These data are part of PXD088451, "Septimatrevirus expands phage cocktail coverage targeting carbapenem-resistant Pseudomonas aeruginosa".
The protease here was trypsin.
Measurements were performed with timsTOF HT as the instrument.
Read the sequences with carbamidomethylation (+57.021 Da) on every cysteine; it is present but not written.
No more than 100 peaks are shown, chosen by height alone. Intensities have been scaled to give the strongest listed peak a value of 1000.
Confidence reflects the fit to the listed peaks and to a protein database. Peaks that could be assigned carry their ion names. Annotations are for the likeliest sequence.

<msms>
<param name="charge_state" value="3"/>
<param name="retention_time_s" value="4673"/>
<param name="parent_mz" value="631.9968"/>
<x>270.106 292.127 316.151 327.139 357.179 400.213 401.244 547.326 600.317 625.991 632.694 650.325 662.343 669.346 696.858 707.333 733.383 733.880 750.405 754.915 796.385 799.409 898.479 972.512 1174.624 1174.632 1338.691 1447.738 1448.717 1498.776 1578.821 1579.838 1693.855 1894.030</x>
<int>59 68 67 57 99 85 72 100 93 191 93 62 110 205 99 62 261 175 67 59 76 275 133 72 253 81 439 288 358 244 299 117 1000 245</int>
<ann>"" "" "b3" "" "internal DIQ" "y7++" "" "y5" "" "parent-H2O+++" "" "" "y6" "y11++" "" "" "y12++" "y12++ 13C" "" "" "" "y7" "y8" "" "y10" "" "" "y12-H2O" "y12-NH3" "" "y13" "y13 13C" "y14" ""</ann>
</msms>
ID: SLDIQYYIVHDGLTTR, 0.99
Mass error: +2.8 ppm | Share of listed intensity explained: 67% | Bond coverage: 9 of 15 | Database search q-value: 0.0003